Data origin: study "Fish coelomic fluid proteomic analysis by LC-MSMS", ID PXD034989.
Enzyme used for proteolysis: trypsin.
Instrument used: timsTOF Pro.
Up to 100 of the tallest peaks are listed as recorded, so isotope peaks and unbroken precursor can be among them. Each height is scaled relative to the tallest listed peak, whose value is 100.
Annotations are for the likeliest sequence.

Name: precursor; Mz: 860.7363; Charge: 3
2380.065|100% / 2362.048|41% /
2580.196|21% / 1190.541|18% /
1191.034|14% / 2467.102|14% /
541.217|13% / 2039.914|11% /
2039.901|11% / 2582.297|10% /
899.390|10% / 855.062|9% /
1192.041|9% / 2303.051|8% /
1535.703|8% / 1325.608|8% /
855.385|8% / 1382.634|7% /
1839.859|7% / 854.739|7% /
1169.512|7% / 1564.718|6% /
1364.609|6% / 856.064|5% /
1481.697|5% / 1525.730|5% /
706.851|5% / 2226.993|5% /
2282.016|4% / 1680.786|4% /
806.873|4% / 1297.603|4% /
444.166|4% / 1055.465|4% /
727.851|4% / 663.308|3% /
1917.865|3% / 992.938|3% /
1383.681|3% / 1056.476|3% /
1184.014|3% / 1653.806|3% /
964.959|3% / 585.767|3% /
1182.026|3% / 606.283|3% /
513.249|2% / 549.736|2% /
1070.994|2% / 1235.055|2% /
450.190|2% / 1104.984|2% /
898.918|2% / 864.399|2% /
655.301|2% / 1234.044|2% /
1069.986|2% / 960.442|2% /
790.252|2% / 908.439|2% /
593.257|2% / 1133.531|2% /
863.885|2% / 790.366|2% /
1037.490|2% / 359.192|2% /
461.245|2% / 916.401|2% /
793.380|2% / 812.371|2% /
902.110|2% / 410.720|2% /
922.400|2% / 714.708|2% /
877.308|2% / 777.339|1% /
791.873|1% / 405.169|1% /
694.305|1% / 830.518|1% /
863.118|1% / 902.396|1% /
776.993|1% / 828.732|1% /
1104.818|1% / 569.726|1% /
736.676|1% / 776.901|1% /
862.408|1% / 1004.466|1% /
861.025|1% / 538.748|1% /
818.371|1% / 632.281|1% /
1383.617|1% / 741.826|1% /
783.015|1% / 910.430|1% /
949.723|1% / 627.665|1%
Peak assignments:
y3 444.166
y4 541.217
y7 899.390
y7^2 450.190
y9 1055.465
y10 1169.512
y17 2039.901
y18^2 1069.986
y21 2380.065
y21^2 1190.541
y22 2467.102
y22^2 1234.044
b14 1525.730
b15^2 791.873
y13-17^2 777.339
y19-17^2 1104.984
y21-18 2362.048
y21-17^2 1182.026
b15-18 1564.718
precursor-18^3 854.739
precursor-17^3 855.062
precursor 2580.196
y9 isotope 1056.476
y21^2 isotope 1191.034
Hits:
1. LSPGSVGFHQQC(+57.02)INGVMNLPHC(+57.02)Q | fairly high
Calculated monoisotopic mass: 2579.1832 Da
Share of listed intensity explained: 57%
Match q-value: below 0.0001
Protein: Complement factor H (LOC110524788, A0A8C7PFF8)
Precursor neutral mass: 2579.187 Da
Residues whose order the peaks leave open: P3-S5, G7-I13, M17-L19, H21-Q23